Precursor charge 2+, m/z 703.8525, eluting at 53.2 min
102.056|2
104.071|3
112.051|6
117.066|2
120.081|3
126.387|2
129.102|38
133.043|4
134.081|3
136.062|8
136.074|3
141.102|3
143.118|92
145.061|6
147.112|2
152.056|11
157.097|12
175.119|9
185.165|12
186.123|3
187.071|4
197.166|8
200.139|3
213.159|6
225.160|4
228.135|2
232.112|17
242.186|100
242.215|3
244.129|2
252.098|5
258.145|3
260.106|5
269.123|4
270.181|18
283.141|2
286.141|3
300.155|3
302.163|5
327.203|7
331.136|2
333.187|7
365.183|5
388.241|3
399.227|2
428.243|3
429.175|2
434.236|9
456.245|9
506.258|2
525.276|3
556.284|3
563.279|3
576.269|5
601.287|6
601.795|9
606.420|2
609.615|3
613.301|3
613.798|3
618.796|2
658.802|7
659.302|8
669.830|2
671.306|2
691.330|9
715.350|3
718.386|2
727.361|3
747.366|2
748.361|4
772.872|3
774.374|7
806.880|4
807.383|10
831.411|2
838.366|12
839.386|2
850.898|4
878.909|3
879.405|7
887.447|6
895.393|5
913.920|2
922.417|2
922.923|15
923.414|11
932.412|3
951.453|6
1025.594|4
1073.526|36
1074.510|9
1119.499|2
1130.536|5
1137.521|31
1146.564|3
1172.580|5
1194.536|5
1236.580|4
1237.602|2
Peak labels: 175.119 y1 +R | 333.187 y3 +GT | 434.236 y4 +T | 563.279 y5 +E | 691.330 y6 +Q | 838.366 y7 +M(+15.99) | 951.453 y8 +I | 1137.521 y10 +GE | 1236.580 y11 +V | 618.796 y11^2 | 270.181 b2 +(+57.02)-LV | 327.203 b3 +G | 456.245 b4 +E | 1074.510 b9 | 774.374 y7-CH4SO | 1073.526 y10-CH4SO | 1119.499 y10-H2O | 1172.580 y11-CH4SO | 143.118 a1 | 242.186 a2 | 129.102 int(VG-CO) | 157.097 int(VG) | 187.071 int(GE) | 286.141 int(VGE) | 300.155 int(GEI) | 102.056 E immonium
Candidates, best first:
1) (+57.02)-LVGEIM(+15.99)QETGTR (likely)
2) LVGE(+57.02)IM(+15.99)QETGTR (unlikely)
The doubt is over which residue is modified.
Protein: Vigilin (HDLBP, Q00341) | Location: 244-255 | Organism: Homo sapiens | Observed mass: 1405.690 Da

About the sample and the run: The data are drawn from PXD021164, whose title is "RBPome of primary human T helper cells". Material from Homo sapiens was analysed. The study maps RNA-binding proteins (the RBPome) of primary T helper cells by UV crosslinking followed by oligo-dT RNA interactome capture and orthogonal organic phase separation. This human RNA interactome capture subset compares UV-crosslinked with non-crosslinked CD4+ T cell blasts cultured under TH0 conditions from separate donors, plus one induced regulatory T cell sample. The sample: material: CD4+ T helper cells (TH0 culture); treatment: UV crosslinking; extract: oligo-dT RNA interactome capture eluate, RNase treated. The digesting enzyme was trypsin. Fragmentation was carried out by HCD, with Q Exactive HF as the instrument.